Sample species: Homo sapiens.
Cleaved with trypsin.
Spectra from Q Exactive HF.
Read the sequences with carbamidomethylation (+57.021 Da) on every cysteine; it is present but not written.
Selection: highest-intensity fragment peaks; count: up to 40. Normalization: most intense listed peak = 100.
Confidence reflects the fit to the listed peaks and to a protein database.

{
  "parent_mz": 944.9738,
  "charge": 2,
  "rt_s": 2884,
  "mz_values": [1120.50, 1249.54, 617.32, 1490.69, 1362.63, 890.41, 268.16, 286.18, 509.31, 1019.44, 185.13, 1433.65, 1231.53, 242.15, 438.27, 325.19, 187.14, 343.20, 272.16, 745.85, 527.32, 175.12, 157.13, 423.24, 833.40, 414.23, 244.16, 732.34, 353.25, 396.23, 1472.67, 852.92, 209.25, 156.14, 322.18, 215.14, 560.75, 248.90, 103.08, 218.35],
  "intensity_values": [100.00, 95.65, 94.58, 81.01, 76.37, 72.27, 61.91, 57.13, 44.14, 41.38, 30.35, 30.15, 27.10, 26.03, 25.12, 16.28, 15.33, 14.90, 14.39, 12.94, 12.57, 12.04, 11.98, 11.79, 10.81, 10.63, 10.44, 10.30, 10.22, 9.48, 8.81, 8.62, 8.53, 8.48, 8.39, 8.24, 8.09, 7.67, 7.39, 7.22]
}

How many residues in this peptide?
It has 18 residues.

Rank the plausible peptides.
1. LATLGALETEGTDGHTFR (confident, 99%)

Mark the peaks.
{"1120.50": "y10", "1249.54": "y11", "617.32": "y5", "1490.69": "y14", "1362.63": "y12", "890.41": "y8", "268.16": "b3-18", "286.18": "b3", "509.31": "b6-18", "1019.44": "y9", "185.13": "b2", "1231.53": "y11-18", "242.15": "internal LGA", "438.27": "b5-18", "187.14": "internal TL-28", "343.20": "internal ATLG", "272.16": "internal TLG", "745.85": "y14(2+)", "527.32": "b6", "175.12": "y1", "157.13": "a2", "423.24": "y3", "833.40": "y7", "732.34": "y6", "1472.67": "y14-18", "852.92": "y16(2+)", "322.18": "y2", "215.14": "internal TL", "560.75": "y10(2+)"}

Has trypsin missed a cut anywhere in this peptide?
Zero missed sites.